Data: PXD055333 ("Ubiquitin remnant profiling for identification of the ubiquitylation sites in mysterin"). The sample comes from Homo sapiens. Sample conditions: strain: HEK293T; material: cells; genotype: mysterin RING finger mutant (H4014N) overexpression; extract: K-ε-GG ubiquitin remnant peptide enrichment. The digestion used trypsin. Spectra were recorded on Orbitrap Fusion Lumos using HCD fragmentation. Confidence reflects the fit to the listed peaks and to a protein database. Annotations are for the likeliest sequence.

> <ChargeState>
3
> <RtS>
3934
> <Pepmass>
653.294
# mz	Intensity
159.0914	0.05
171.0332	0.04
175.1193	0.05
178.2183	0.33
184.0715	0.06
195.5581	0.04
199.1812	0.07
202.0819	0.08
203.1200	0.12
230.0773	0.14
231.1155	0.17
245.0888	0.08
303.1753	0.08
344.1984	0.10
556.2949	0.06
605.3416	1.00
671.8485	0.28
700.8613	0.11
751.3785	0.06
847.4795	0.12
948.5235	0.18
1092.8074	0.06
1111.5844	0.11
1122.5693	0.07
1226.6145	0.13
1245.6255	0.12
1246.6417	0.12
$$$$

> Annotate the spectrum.
y1 175.1193
y5 605.3416
y5²⁺ 303.1753
y6 847.4795
y7 948.5235
y8 1111.5844
y8²⁺ 556.2949
y9 1226.6145
b2 230.0773
a2 202.0819
immonium W 159.0914

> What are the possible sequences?
NDNDSWDYTK[+114.0429]PYLGR (confidence 99%)

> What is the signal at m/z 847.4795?
m/z 847.4795 is identified as y6, representing the last 6 residues (KPYLGR), charge 1+.

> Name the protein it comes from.
Heterogeneous nuclear ribonucleoprotein L-like (HNRNPLL, Q8WVV9), residues 252 to 266.

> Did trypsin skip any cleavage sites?
No missed sites.

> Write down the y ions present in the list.
y1, y5, y6, y7, y8 and y9.